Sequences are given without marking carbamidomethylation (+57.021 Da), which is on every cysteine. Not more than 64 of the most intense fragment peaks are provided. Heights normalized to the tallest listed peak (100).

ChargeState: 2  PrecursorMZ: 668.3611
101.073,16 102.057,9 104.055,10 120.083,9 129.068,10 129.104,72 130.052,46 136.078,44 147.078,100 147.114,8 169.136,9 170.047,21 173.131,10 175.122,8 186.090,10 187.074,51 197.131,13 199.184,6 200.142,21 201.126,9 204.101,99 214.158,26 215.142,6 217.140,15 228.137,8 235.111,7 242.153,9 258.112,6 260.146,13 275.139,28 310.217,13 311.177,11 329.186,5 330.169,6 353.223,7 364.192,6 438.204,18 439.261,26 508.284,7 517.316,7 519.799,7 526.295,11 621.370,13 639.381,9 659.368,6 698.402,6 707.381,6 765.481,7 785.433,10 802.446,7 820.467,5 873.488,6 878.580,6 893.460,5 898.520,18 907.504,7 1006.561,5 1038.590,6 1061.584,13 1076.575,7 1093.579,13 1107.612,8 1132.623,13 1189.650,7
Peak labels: 147.078 [y1], 204.101 [y2], 275.139 [y3], 438.204 [y4], 1076.575 [y10], 260.146 [b2], 698.402 [b6], 785.433 [b7], 898.520 [b8], 1061.584 [b9], 1132.623 [b10], 1189.650 [b11], 129.068 [y1-H2O], 130.052 [y1-NH3], 186.090 [y2-H2O], 187.074 [y2-NH3], 258.112 [y3-NH3], 169.136 [internal-PV-CO], 173.131 [internal-SI-CO], 197.131 [internal-PV], 201.126 [internal-SI], 235.111 [internal-YA], 310.217 [internal-PVL], 330.169 [internal-LES], 364.192 [internal-SIY], 439.261 [internal-PVLE], 526.295 [internal-PVLES], 639.381 [internal-PVLESI], 101.073 [immonium Q], 102.057 [immonium E], 104.055 [immonium M], 136.078 [immonium Y]
Possible peptides:
- MKPVLESIYAGQ - 0.99
Molecular formula: C60H98N14O18S
Monoisotopic mass: 1334.6904 Da
Share of listed intensity explained: 65%
Bond coverage: 7 of 11
Protein: Penicillin-binding transpeptidase domain-containing protein (RAK27_00965, A0AAW9JLF4)
Location: 665-676
Measured neutral mass: 1334.708 Da
Order not fixed by the main ion series: M1-K2, P3-E6

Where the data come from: The sample was digested using trypsin. The peptide ions were fragmented by HCD; the mass spectrometer was Q Exactive HF-X.